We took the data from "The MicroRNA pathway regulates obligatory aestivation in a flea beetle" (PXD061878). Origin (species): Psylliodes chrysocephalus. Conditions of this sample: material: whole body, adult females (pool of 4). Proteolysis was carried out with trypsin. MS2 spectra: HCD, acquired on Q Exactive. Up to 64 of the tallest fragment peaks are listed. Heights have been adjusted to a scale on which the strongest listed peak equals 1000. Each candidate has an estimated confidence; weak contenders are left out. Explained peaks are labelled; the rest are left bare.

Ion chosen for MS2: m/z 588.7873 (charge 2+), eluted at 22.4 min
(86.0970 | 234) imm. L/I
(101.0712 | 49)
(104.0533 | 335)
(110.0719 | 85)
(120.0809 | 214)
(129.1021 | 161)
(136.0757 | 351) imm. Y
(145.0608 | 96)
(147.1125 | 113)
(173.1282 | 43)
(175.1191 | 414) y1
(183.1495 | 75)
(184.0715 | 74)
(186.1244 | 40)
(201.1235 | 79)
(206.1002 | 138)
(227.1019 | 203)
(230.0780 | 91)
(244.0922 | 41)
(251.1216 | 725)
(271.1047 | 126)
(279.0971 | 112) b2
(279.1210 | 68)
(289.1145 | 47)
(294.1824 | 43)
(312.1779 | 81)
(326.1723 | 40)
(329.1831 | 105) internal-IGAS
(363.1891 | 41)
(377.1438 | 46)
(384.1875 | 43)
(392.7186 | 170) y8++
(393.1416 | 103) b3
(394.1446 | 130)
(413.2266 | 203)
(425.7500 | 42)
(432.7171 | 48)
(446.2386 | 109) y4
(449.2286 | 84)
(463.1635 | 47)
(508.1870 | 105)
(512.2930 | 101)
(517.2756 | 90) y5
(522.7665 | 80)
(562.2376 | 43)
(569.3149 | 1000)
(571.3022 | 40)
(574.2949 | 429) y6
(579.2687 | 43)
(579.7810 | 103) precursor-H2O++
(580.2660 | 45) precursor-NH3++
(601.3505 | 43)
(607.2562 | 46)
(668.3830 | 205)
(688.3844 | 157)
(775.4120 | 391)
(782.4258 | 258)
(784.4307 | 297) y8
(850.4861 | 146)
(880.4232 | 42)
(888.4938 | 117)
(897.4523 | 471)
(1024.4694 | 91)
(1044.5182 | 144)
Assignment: YDNPIGASPSR
Certainty: 99%
Next best: none in contention
Mods: none | Molecular formula: C50H77N15O18 | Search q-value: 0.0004 | Organism: Psylliodes chrysocephalus | Neutral mass: 1175.560 Da | Stretches of unproven order: Y1-D2, P4-I5, S8-S10